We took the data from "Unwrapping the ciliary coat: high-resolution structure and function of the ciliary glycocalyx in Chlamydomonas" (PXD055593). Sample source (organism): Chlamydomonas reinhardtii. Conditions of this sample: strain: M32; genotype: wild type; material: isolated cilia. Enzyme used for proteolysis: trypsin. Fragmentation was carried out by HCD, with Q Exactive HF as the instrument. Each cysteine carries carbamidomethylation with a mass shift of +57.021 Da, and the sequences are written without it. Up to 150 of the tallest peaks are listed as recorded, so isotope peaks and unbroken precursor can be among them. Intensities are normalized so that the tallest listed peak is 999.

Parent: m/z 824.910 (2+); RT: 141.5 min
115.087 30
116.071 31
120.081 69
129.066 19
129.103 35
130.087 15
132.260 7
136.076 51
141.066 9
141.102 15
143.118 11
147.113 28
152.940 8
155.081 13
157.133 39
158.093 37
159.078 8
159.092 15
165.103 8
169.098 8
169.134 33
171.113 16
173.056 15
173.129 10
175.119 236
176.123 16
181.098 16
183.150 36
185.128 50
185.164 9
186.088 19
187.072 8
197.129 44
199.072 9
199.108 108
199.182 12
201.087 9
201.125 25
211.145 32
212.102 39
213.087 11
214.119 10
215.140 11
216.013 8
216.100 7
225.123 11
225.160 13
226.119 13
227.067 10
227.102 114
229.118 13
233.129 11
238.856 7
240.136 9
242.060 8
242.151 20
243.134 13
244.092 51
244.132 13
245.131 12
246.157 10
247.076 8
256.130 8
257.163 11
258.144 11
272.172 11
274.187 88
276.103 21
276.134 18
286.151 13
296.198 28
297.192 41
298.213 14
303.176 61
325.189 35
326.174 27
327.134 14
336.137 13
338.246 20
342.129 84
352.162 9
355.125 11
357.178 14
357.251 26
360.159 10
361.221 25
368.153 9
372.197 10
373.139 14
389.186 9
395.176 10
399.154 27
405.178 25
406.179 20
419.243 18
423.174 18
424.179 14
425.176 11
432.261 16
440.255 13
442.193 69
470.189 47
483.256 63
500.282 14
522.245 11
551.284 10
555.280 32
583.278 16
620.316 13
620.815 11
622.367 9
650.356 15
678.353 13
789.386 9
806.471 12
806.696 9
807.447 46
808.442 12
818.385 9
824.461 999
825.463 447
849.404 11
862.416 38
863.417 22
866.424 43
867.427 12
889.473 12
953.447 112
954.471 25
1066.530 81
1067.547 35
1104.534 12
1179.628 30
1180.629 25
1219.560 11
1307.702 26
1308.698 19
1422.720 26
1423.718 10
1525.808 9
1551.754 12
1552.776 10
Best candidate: PEDGALISGMFVEGAR, confident
Formula: C71H113N19O24S; Calculated monoisotopic mass: 1647.7927 Da; Explained intensity: 32%; From protein: Dynein axonemal heavy chain 7 (CHLRE_05g244250v5, A0A2K3DSC5); Location: 4204-4219; Protein's organism: Chlamydomonas reinhardtii; Precursor neutral mass: 1647.805 Da; Peptide ends: one end was not made by the enzyme; Residues whose order the peaks leave open: G9-M10, F11-E13
Ions assigned: {"175.12": "y1", "246.16": "y2", "303.18": "y3", "678.35": "y6", "866.42": "y8", "953.45": "y9", "1066.53": "y10", "1179.63": "y11", "1307.70": "y13", "1422.72": "y14", "1551.75": "y15", "227.10": "b2", "342.13": "b3", "399.15": "b4", "470.19": "b5", "583.28": "b6", "158.09": "y1-NH3", "286.15": "y3-NH3", "849.40": "y8-NH3", "199.11": "a2", "442.19": "a5", "555.28": "a6", "240.14": "int. ISG-H2O", "242.15": "int. GAL", "244.09": "int. DGA", "258.14": "int. ISG", "276.10": "int. SGM", "298.21": "int. ALI", "336.14": "int. GMF", "357.18": "int. DGAL", "373.14": "int. EDGA", "389.19": "int. ISGM", "120.08": "Imm-F", "176.12": "y1 isotope", "867.43": "y8 isotope", "1180.63": "y11 isotope", "1308.70": "y13 isotope", "1423.72": "y14 isotope"}